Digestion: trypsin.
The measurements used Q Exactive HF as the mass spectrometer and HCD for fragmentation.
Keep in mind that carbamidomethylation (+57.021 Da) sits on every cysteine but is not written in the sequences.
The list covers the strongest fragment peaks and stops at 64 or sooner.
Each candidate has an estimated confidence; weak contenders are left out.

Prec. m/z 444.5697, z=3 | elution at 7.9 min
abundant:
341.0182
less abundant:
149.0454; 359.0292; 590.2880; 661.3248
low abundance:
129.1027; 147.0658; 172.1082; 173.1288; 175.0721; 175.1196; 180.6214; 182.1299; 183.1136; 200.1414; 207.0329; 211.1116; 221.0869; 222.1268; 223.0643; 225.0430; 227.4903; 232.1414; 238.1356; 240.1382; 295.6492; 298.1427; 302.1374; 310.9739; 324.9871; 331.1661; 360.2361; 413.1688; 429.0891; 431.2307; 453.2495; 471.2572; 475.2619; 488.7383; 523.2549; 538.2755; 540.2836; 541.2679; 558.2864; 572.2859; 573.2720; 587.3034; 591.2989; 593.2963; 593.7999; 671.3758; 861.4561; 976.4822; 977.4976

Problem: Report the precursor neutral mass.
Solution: 1330.687 Da, which is the difference m/z − 1.00728 multiplied by 3.

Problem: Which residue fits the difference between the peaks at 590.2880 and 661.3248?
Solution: Gap: 71.0368 | Match: alanine (A) | Residue mass: 71.0371

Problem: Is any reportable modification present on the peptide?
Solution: Yes. To be listed: deamidation on N8.

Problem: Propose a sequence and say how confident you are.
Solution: KQVDSLAN[+0.9840]DKGR - near certain

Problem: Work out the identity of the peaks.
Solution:
* 175.1196 = y_1
* 232.1414 = y_2
* 360.2361 = y_3
* 180.6214 = y_3^2+
* 475.2619 = y_4
* 238.1356 = y_4^2+
* 590.2880 = y_5
* 295.6492 = y_5^2+
* 661.3248 = y_6
* 331.1661 = y_6^2+
* 861.4561 = y_8
* 431.2307 = y_8^2+
* 976.4822 = y_9
* 488.7383 = y_9^2+
* 538.2755 = y_10^2+
* 471.2572 = b_4
* 558.2864 = b_5
* 671.3758 = b_6
* 172.1082 = y_3-NH3^2+
* 572.2859 = y_5-H2O
* 573.2720 = y_5-NH3
* 593.2963 = y_11-H2O^2+
* 593.7999 = y_11-NH3^2+
* 240.1382 = b_2-NH3
* 453.2495 = b_4-H2O
* 540.2836 = b_5-H2O
* 541.2679 = b_5-NH3
* 302.1374 = int(VDS)

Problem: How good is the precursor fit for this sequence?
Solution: Calculated m/z 444.5686 implies an error of +2.4 ppm.